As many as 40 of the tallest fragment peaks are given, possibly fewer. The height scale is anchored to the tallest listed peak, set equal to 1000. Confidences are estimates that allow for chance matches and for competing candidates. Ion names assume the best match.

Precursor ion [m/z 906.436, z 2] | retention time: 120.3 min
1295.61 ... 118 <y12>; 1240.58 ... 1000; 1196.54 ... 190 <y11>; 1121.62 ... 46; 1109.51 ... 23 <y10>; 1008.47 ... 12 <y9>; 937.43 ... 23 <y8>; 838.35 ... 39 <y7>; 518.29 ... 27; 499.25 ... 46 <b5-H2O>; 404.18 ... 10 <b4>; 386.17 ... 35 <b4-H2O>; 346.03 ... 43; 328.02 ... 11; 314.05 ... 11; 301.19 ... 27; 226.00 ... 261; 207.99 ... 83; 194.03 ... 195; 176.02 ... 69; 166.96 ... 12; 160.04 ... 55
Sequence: SSQTLVSTAVTEDVSC[Carbamidomethyl]K
Confidence: probable
PTMs: carbamidomethylation on C16; Chemical formula: C73H126N20O31S; Matched intensity: 21%; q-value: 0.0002; Protein's organism: Pseudomonas putida; Residues the ladder does not order: S1-T4, T11-K17

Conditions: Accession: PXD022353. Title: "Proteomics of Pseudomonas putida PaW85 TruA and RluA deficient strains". The sample derives from Pseudomonas putida KT2440. For digestion, trypsin was used. MS/MS acquired on LTQ Orbitrap XL.